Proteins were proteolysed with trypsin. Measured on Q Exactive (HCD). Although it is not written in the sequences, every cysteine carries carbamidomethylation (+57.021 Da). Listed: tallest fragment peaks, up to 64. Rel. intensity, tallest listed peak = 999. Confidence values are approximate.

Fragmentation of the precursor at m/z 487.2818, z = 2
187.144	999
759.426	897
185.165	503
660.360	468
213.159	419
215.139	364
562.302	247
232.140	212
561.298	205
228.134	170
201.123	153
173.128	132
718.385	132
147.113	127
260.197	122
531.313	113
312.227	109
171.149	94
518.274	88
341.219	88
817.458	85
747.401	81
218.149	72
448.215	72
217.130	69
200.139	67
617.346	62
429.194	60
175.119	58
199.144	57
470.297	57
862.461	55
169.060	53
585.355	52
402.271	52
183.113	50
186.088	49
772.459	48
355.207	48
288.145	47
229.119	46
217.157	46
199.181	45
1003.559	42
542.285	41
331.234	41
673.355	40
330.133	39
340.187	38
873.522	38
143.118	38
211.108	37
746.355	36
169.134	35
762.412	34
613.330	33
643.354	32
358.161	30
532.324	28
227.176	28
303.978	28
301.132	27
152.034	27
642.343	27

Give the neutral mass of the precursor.
In daltons, 972.549, from (m/z − 1.00728) × 2.

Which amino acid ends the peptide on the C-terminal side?
Lysine, written K.

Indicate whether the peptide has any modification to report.
No, none.

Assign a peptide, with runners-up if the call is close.
* TLVEEALAK (99%)

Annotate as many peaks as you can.
  147.11 y1
  185.17 internal-LV-CO
  187.14 a2
  200.14 y2-H2O
  201.12 y2-NH3
  211.11 internal-VE-H2O
  213.16 internal-LV
  215.14 b2
  218.15 y2
  229.12 internal-VE
  331.23 y3
  358.16 internal-VEE
  402.27 y4
  531.31 y5
  642.34 y6-H2O
  660.36 y6
  759.43 y7

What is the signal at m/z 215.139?
The signal at m/z 215.139 corresponds to b2, namely the first 2 residues (TL), charge 1+.

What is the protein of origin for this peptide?
MYG1 exonuclease (MYG1, Q58DG1), residues 244 to 252 (other genes whose proteins hold it: 1).

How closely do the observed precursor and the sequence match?
The error is -0.1 ppm relative to the theoretical m/z of 487.2819.

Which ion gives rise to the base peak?
At m/z 187.144: a2, corresponding to the first 2 residues (TL), charge 1+, minus CO.